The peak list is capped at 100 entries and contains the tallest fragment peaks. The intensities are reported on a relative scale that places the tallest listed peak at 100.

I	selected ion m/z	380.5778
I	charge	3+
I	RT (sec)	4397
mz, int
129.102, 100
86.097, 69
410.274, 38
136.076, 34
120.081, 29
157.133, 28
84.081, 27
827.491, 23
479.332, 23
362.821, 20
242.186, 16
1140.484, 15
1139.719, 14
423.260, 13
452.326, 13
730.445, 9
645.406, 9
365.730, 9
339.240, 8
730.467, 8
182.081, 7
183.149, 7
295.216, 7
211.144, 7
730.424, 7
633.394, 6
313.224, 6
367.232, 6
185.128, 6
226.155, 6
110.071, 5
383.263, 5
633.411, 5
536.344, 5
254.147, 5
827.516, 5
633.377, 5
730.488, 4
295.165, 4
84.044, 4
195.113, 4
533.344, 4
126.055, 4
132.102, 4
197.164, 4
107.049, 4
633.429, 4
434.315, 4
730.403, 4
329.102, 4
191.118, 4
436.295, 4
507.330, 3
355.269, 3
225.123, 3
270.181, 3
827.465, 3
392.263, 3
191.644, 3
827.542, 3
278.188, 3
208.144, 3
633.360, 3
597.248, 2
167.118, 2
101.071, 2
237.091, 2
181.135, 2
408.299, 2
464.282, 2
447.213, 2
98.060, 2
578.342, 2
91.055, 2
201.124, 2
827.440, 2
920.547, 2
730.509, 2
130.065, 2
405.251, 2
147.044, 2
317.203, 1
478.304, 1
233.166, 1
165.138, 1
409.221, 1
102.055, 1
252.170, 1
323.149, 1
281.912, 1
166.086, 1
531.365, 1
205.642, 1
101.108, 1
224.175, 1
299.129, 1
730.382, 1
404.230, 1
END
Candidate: ALKPPPIKLY
How sure: 99%
Mods: none; Formula: C57H94N12O12; Share of listed intensity explained: 51%; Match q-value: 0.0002; From protein: X-ray repair cross-complementing protein 6 (XRCC6, P12956); Species: Homo sapiens
Peak annotations:
m/z 86.10: Imm-L/I
m/z 410.27: b4
m/z 136.08: Imm-Y
m/z 157.13: a2
m/z 84.08: Imm-K-NH3
m/z 827.49: y7
m/z 479.33: a5
m/z 1139.72: precursor
m/z 423.26: y3
m/z 452.33: internal PIKL
m/z 730.45: y6
m/z 365.73: y6²⁺
m/z 339.24: internal LKP
m/z 182.08: y1
m/z 295.22: b3-H2O
m/z 633.39: y5
m/z 313.22: b3
m/z 185.13: b2
m/z 536.34: y4
m/z 295.17: y2
m/z 533.34: internal PPPIK
m/z 436.30: internal LKPP
m/z 507.33: b5
m/z 355.27: internal IKL
m/z 392.26: b4-H2O
m/z 827.54: b8-H2O
m/z 167.12: b2-H2O
m/z 405.25: y3-H2O
m/z 317.20: y5²⁺
m/z 478.30: y8²⁺
m/z 205.64: b4²⁺
m/z 101.11: Imm-K

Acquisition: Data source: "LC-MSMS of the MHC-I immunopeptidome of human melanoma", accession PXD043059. The sample material stems from Homo sapiens. Sample details: extract: MHC class I immunoprecipitated peptides. Prep note: protease digestion skipped. The mass spectrometer was orbitrap.